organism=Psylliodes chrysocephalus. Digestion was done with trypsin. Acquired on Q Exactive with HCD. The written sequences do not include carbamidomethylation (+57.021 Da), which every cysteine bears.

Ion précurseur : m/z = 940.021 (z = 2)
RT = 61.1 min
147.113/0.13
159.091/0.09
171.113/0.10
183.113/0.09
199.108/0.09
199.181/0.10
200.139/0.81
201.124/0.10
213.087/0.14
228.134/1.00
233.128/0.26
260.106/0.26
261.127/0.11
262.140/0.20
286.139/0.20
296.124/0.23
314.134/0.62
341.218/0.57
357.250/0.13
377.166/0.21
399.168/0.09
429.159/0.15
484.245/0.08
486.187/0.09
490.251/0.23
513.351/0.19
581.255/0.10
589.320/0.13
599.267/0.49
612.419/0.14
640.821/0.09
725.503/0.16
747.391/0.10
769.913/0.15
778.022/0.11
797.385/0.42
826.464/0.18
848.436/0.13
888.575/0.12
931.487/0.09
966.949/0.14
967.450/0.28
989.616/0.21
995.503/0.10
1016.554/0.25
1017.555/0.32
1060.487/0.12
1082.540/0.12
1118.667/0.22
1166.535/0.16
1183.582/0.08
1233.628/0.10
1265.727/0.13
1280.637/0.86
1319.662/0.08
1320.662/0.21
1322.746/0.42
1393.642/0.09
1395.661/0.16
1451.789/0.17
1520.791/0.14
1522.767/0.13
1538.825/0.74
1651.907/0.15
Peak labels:
228.134  b2
200.139  a2
1538.825  y13
341.218  b3
1322.746  y11
1118.667  y9
989.616  y8
513.351  y4
826.464  y14++
1451.789  y12
725.503  y6
769.913  y13++
1651.907  y14
612.419  y5
357.250  y3
1265.727  y10
147.113  y1
888.575  y7
201.124  int. IS
183.113  int. IS-H2O
Rank 1: NLISEGFETYIVRPIK
Confidence: confident
Mods: none | Elemental formula: C87H139N21O25 | Theoretical neutral mass: 1878.0251 Da | Explained intensity: 41% | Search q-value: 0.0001 | Species: Psylliodes chrysocephalus | Observed mass: 1878.027 Da